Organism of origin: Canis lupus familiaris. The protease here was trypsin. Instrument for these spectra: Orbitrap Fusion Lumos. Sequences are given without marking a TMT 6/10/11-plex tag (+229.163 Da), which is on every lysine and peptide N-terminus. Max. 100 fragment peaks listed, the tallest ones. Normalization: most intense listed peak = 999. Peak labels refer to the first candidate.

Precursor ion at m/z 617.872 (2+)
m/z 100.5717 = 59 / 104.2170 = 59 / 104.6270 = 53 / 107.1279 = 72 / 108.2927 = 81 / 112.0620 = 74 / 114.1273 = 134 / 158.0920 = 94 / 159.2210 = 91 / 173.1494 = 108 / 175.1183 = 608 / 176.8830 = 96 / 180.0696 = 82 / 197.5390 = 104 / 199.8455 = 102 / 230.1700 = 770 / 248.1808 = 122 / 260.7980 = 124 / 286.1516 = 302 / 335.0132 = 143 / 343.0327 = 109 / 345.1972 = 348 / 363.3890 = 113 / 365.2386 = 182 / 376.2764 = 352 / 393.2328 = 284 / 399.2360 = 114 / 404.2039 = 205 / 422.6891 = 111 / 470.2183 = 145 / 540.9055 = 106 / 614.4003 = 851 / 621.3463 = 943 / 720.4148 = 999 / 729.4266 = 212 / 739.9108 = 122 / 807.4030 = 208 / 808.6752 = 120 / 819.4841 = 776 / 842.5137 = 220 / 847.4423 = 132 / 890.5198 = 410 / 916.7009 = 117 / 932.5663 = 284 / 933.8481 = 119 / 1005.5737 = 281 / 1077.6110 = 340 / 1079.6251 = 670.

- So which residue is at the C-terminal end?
  Arginine, written R.

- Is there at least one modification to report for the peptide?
  No, there is none to report.

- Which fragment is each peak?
  175.1183 y1, 614.4003 y5, 729.4266 y6, 842.5137 y7, 393.2328 b1, 621.3463 b3, 720.4148 b4, 819.4841 b5, 932.5663 b6, 158.0920 y1-NH3, 286.1516 y2-NH3, 399.2360 y3-NH3, 365.2386 a1, 230.1700 cleaved tag

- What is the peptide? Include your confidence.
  {"YLDVVLQR": "very strong"}